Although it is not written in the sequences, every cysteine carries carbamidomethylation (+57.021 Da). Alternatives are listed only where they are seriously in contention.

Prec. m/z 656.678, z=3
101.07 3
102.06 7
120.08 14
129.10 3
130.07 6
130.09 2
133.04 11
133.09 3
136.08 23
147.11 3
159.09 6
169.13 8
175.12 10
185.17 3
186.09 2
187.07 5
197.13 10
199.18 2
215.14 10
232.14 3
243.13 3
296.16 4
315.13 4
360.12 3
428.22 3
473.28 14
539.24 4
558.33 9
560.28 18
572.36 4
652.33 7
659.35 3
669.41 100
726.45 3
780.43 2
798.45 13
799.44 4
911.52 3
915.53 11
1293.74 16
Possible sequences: {"EIADQILNCLEPVLQGR": 0.99}
PTMs: only the fixed ones
Backbone bonds with an ion: 8 of 16
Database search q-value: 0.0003
Source protein: Armadillo repeat-containing protein 1 (Tb10.6k15.1140, Q38A48)
Position in protein: 94-110
Measured neutral mass: 1967.012 Da
Order not fixed by the main ion series: E1-I2, A3-C9, L14-Q15
Matched peaks: 175.12 y1; 232.14 y2; 473.28 y4; 572.36 y5; 669.41 y6; 798.45 y7; 911.52 y8; 243.13 b2; 780.43 y7-H2O; 296.16 b3-H2O; 539.24 b5-H2O; 652.33 b6-H2O; 102.06 a1; 215.14 a2; 169.13 int PV-CO; 186.09 int QG; 187.07 int AD; 197.13 int PV; 315.13 int ADQ; 428.22 int IADQ; 101.07 Imm-Q; 133.04 Imm-C(cam)

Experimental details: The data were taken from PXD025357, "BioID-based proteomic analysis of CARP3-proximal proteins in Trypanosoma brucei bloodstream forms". Sampled organism(s): Trypanosoma brucei. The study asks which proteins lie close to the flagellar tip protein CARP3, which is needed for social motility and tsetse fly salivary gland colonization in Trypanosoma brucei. Sample details: material: cells; time: bloodstream form. The proteins had been digested by trypsin. The peptides were measured on Q Exactive. Charge deconvolution was applied to those fragments whose charge was readable.